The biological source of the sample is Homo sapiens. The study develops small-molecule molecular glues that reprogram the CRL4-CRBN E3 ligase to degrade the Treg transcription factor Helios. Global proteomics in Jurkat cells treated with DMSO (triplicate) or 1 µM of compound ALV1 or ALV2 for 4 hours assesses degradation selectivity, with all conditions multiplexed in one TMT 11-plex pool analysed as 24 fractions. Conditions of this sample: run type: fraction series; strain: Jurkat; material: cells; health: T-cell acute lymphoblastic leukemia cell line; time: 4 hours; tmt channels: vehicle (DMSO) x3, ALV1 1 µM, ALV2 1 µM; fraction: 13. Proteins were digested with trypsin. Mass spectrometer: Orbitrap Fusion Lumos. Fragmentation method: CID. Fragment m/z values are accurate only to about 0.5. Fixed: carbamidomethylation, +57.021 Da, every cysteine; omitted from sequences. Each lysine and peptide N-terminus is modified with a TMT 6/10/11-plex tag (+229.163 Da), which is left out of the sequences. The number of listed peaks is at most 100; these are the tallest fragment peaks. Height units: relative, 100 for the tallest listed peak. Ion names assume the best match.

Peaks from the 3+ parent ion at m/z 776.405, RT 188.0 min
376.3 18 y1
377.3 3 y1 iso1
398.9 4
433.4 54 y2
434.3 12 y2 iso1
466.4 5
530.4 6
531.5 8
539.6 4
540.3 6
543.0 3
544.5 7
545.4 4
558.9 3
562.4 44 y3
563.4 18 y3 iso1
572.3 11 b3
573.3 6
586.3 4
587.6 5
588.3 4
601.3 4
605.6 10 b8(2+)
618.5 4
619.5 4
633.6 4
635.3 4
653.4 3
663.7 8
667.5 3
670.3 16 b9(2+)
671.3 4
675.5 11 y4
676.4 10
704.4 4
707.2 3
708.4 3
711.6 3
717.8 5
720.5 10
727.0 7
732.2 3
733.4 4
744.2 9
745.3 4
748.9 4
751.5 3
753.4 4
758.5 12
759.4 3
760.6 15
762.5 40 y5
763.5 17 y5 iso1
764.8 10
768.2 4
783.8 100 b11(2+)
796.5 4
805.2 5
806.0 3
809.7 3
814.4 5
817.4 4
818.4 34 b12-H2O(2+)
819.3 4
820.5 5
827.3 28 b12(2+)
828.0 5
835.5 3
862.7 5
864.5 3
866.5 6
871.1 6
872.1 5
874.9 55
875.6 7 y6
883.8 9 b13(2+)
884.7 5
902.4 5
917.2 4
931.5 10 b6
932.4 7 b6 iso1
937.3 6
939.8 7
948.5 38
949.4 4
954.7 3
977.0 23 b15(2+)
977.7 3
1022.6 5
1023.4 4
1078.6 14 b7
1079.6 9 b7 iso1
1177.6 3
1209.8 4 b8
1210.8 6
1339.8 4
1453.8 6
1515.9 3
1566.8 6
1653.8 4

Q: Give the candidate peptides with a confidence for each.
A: VENPFDFMENISLEGK
Estimated confidence: 0.99